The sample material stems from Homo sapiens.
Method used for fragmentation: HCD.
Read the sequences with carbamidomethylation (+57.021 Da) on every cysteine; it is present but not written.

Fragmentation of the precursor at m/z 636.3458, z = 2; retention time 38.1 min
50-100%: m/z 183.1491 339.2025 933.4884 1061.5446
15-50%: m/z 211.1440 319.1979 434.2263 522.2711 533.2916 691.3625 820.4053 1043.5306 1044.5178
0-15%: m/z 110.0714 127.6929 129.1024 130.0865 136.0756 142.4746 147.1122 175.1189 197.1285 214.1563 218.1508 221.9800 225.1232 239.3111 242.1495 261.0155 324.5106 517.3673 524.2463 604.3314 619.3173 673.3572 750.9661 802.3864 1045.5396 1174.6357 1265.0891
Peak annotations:
mz,ion
129.10,y1-H2O+
130.09,y1-NH3+
147.11,y1+
183.15,a2+
211.14,b2+
214.16,int IQ-CO
218.15,y2+
242.15,int IQ
319.20,y3+
339.20,b3+
434.23,y4+
522.27,y10-H2O++
533.29,y5+
604.33,y6+
673.36,y7-H2O+
691.36,y7+
802.39,y8-H2O+
820.41,y8+
933.49,y9+
1043.53,y10-H2O+
1044.52,y10-NH3+
1061.54,y10+
1174.64,y11+
Hits:
1) PIQLESAVDTAK	almost certain
Modifications: none | Theoretical neutral mass: 1270.6769 Da | Precursor mass error: +0.1 ppm | Matched intensity: 89% | From protein: Muscarinic acetylcholine receptor M3 (CHRM3, P20309) | Position in protein: 428-439 | Protein's organism: Homo sapiens | Observed mass: 1270.677 Da